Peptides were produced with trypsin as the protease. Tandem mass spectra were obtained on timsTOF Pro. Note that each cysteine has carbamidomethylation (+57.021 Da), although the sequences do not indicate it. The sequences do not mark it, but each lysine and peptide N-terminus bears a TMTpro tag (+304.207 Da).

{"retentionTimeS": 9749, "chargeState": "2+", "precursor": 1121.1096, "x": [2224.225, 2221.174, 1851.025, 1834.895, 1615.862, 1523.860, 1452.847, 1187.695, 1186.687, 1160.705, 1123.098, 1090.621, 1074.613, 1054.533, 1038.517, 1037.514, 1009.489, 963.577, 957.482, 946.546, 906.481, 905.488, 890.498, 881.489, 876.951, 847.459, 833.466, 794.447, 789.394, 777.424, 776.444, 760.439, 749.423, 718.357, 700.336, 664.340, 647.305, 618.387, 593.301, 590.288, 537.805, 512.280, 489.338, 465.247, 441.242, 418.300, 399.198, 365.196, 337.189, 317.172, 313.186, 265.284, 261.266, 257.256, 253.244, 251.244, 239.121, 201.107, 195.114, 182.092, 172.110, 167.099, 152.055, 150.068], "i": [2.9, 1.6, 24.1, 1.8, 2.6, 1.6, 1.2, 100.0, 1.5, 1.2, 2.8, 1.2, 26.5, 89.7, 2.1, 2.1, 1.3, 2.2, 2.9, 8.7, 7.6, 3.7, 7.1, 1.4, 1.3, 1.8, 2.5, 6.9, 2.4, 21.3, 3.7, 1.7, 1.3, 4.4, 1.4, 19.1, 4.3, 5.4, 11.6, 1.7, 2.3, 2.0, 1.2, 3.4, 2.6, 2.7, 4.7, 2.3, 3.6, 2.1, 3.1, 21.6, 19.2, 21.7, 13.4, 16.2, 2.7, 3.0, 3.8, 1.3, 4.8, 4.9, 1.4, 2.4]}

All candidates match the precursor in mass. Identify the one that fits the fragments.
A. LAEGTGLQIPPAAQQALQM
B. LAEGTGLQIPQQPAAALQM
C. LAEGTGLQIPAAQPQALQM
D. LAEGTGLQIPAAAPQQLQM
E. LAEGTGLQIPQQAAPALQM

A; LAEGTGLQIPPAAQQALQM. The b and y ion matches total 16 for A, 11 for B, 12 for C, 11 for D and 11 for E.

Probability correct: 0.99
Fragment ions:
b9 1187.695
y10 1054.533
b8 1074.613
b16 1851.025
internal-PPAAQQ 593.301
b7 946.546
b3 618.387
internal-AAQQ 399.198
y6 718.357
internal-PP 195.114
b5 776.444
internal-PPAA 337.189
internal-PPAAQ 465.247
internal-QAL 313.186
y9 957.482
b1 418.300
internal-QQAL 441.242
b6 833.466
y7 789.394
y10-NH3 isotope 1038.517
y10-NH3 1037.514
y5 590.288
b13 1523.860
b2 489.338
b12 1452.847